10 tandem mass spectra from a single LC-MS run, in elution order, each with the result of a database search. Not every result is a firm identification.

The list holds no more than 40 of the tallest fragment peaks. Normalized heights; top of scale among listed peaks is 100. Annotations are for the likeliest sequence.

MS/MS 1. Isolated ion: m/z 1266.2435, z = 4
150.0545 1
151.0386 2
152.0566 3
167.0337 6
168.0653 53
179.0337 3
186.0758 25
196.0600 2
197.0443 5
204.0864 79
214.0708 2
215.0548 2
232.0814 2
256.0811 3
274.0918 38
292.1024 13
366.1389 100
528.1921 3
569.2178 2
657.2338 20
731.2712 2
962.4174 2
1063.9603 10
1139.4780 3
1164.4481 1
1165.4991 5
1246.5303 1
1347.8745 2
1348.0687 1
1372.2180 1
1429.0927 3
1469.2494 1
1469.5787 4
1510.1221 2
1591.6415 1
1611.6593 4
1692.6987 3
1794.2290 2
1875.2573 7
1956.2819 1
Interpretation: unassigned

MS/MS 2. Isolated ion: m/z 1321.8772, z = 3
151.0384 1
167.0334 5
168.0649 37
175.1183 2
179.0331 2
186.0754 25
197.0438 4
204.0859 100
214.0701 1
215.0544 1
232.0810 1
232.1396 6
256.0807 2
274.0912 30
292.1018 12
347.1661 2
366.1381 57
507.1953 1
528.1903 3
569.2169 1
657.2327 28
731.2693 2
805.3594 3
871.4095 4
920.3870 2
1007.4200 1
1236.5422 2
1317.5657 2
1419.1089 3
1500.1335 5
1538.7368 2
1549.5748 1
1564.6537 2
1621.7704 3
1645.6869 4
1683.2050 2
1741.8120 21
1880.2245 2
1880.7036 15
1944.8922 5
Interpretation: not identified

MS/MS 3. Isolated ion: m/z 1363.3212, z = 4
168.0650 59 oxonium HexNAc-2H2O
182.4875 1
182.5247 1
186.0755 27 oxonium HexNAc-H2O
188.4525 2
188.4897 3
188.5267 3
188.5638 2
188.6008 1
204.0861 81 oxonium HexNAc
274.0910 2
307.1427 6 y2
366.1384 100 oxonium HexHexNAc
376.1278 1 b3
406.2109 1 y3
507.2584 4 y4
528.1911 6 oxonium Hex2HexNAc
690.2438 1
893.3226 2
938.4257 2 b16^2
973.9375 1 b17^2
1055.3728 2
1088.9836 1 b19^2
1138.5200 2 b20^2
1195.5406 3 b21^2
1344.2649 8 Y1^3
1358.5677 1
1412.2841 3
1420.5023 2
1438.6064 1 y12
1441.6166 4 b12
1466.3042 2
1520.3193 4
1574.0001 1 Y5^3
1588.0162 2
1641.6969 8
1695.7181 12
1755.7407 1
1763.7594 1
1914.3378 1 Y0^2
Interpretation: C(+57.02)SQKPVTHC(+57.02)VEDGTYLATEVNPADTC(+57.02)C(+57.02)N(+1622.58)ITVC(+57.02)K
Reliability: 0.90
Calculated mass: 5449.2545 Da | Precursor error: +0.2 ppm | Explained intensity: 85% | Bonds covered: 10 of 32

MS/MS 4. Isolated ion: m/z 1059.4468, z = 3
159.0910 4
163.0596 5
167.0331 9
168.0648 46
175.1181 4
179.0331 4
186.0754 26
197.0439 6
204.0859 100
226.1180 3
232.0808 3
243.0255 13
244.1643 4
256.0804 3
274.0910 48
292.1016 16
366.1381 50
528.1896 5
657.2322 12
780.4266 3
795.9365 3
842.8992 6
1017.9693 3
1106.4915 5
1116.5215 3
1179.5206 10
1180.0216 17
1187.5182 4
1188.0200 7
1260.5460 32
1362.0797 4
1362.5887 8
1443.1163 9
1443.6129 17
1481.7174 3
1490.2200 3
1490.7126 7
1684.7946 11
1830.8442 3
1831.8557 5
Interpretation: unknown

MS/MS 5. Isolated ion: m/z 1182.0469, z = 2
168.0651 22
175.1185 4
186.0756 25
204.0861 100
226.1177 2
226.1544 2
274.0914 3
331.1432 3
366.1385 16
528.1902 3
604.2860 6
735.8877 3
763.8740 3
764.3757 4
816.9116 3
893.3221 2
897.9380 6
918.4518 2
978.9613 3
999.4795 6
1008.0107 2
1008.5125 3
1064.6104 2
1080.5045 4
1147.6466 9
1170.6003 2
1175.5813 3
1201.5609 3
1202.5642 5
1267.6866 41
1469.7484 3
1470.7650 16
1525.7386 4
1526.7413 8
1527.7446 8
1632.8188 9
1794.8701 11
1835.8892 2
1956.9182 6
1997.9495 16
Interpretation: no peptide assigned

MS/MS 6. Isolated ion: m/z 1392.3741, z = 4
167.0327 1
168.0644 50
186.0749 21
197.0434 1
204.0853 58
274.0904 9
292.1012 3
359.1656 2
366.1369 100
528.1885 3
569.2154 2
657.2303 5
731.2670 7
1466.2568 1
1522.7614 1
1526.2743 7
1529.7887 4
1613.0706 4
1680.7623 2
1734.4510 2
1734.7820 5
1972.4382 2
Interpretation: unknown

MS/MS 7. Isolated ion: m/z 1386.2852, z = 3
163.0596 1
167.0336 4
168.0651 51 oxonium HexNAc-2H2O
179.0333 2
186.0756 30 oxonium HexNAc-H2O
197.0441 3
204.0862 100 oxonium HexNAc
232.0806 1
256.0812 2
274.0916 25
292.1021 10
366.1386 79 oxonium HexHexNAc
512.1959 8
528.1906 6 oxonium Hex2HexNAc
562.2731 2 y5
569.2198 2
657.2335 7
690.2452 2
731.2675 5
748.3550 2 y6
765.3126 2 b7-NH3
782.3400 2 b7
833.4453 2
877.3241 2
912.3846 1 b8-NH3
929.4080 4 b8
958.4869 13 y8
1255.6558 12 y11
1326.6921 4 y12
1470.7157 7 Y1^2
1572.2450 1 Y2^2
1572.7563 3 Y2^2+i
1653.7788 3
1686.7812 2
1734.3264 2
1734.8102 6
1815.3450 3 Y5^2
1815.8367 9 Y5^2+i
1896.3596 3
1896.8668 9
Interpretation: NPNNDQVFPNGTLAPSIPIWGGSWR plus an N-glycan near 1419 Da; its composition is open
Reliability: 0.90

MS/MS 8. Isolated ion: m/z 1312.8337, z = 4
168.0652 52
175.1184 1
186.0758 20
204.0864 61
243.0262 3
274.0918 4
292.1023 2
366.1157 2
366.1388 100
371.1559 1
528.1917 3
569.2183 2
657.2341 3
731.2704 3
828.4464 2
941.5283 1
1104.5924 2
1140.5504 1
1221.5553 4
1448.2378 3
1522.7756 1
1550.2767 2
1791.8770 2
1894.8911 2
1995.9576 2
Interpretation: none found

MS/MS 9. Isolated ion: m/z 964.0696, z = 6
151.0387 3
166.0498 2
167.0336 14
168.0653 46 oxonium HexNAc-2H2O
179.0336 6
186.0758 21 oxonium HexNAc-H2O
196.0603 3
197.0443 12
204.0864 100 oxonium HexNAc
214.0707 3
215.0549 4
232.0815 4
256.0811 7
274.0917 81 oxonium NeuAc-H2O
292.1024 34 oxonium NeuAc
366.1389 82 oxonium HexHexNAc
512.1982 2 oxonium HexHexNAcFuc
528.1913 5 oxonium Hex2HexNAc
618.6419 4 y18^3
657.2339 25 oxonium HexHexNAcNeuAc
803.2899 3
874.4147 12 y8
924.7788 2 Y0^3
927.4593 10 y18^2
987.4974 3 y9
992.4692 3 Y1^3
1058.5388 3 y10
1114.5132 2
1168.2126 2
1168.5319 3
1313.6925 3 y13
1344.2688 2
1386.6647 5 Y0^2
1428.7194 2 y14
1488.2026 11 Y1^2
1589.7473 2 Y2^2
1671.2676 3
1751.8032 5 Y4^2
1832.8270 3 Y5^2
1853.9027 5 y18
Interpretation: N(+3007.06)ISDGFDGIPDNVDAALALPAHSYSGR
Reliability: 0.90
Calculated mass: 5778.3731 Da | Precursor error: +0.2 ppm | Explained intensity: 87% | Bonds covered: 6 of 26

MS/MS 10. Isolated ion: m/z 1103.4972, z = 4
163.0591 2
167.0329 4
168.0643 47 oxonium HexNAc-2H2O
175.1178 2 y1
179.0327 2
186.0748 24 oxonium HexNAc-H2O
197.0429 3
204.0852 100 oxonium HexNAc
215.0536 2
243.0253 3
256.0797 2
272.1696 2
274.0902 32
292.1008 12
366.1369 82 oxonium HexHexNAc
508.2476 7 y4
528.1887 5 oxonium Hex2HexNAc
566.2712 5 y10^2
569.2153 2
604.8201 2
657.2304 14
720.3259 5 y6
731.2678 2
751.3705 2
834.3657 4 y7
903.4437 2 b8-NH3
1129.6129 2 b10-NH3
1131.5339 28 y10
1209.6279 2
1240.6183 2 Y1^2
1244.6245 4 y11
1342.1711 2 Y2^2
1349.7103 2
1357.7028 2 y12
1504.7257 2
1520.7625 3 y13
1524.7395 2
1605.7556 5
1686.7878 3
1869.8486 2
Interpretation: LLNTTDVYLLPSLNPDGFER carrying about 2134 Da of N-glycan of unsettled composition
Reliability: 0.90

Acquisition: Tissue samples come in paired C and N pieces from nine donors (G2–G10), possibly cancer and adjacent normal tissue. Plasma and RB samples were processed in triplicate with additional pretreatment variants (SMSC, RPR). The digestion used trypsin. The spectra were recorded with HCD fragmentation.